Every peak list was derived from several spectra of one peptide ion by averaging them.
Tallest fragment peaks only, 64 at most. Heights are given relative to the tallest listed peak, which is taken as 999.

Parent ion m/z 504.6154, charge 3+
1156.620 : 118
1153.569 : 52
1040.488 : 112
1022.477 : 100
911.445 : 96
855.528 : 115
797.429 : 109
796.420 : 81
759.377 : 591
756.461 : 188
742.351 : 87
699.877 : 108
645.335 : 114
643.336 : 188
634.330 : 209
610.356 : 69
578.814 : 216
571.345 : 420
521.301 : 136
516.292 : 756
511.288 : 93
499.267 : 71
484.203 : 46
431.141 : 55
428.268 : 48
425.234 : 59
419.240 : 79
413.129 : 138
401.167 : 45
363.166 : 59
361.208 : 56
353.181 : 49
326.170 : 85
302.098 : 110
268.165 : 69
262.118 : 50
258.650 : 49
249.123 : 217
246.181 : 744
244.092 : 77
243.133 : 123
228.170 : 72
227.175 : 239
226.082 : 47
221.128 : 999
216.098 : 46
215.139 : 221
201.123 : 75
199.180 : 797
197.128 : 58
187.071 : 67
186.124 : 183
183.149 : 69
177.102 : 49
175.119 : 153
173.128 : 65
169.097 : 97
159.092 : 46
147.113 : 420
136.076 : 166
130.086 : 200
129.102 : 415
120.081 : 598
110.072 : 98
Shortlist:
  ILENGEVK[Carboxymethyl]PLDVK [99%]
Modifications: carboxymethylation on K8 | Chemical formula: C67H114N16O23 | Calculated monoisotopic mass: 1510.8243 Da | Taxon: Escherichia coli
Assignments:
m/z 129.102: y1-H2O
m/z 130.086: y1-NH3
m/z 147.113: y1
m/z 199.180: a2
m/z 227.175: b2
m/z 228.170: y2-H2O
m/z 246.181: y2
m/z 326.170: internal PLD
m/z 361.208: y3
m/z 425.234: internal PLDV
m/z 571.345: y5
m/z 578.814: y10++
m/z 634.330: y11-H2O++
m/z 643.336: y11++
m/z 699.877: y12++
m/z 1156.620: y10

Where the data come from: The sample was sourced from Escherichia coli. Tandem mass spectra were obtained by HCD.